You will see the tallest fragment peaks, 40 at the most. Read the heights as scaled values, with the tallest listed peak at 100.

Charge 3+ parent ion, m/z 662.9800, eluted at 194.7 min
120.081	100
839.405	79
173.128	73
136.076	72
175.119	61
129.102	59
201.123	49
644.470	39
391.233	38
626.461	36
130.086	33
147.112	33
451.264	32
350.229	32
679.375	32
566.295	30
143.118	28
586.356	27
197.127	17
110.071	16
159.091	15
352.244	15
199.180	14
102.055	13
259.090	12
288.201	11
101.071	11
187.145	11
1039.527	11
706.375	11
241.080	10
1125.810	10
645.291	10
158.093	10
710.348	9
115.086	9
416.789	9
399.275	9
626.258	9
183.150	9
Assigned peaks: 839.405 is y6; 173.128 is a2; 136.076 is Imm-Y; 175.119 is y1; 201.123 is b2; 451.264 is y3; 679.375 is y5; 566.295 is y4; 102.055 is Imm-E; 259.090 is EE internal; 288.201 is y2; 1039.527 is y8; 241.080 is EE-18 internal; 158.093 is y1-17
Assignment: SLEEEVTC(+57.02)SIC(+57.02)LDYLR
Reliability: 0.99
Modified residues: carbamidomethylation on C8 and carbamidomethylation on C11; Formula: C83H135N21O31S2; Calculated monoisotopic mass: 1985.9074 Da; Error: +5.4 ppm; Intensity explained: 45%

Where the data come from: The sample was sourced from Homo sapiens. Sample conditions: strain: primary human umbilical vein endothelial cells (HUVEC); material: cells; extract: nuclear protein fraction; treatment: untreated control; method: Q Exactive, data-dependent label-free. Digestion enzyme: trypsin. Fragmentation type: HCD.